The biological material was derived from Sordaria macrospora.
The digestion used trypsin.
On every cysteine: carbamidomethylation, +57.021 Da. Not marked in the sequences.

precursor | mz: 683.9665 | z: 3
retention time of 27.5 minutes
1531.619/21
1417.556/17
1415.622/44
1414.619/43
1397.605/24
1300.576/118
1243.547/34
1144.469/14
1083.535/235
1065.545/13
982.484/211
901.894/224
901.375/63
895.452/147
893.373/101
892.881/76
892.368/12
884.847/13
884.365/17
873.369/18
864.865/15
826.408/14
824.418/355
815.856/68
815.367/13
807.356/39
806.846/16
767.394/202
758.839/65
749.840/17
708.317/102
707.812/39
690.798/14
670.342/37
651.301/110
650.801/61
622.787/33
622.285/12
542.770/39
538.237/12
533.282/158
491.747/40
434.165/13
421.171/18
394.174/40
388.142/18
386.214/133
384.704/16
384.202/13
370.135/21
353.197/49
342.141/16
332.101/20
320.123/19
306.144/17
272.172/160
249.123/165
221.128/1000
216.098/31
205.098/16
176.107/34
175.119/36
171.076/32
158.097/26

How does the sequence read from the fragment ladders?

The precursor ion at m/z 683.9665 carries charge 3+, so its neutral mass is 2048.878 Da.

Take water plus a proton (19.018) as the start and read the y series from the C-terminus:
y1 175.119: +156.101 = R
y2 272.172: +97.053 = P
y3 386.214: +114.042 = N
y4 533.282: +147.068 = F
y5 670.342: +137.060 = H
y6 767.394: +97.052 = P
y7 824.418: +57.024 = G
y8 895.452: +71.034 = A
y9 982.484: +87.032 = S
y10 1083.535: +101.051 = T
y11 1243.547: +160.012 = C(+57.02)
y12 1300.576: +57.029 = G
y13 1414.619: +114.043 = N
From the last y ion up to MH+: 635.27 = a gap of unknown composition

b series read N-terminus first; origin at a proton (1.007):
b2 249.123: +248.116 = a gap, perhaps F + T
b3 306.144: +57.021 = G
b4 421.171: +115.027 = D

Across the two ladders, b 421.171 to the complement of y 1414.619: 215.10 = a gap, perhaps N + T, or Q + S

What the steps support is {248.116}GD{215.10}NGCTSAGPHFNPR; they leave the rest open.

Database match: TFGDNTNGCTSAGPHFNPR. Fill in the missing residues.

- TF: calculated 248.116, observed 248.116
- NT: calculated 215.091, observed 215.10
Calculated mass 2048.876 Da; observed 2048.878 Da.

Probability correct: 0.99
Fragment matches: 175.119 = y1, 205.098 = internal-FG, 216.098 = internal-NT, 221.128 = a2, 249.123 = b2, 272.172 = y2, 306.144 = b3, 320.123 = internal-FGD, 332.101 = internal-NGC, 384.202 = y6++, 386.214 = y3, 421.171 = b4, 434.165 = internal-FGDN, 491.747 = y9++, 533.282 = y4, 622.285 = y11++, 650.801 = y12++, 670.342 = y5, 707.812 = y13++, 767.394 = y6, 806.846 = y15-NH3++, 815.367 = y15++, 824.418 = y7, 892.368 = y17-H2O++, 892.881 = y17-NH3++, 895.452 = y8, 901.375 = y17++, 982.484 = y9, 1083.535 = y10, 1243.547 = y11, 1300.576 = y12, 1397.605 = y13-NH3, 1414.619 = y13, 1415.622 = y13 13C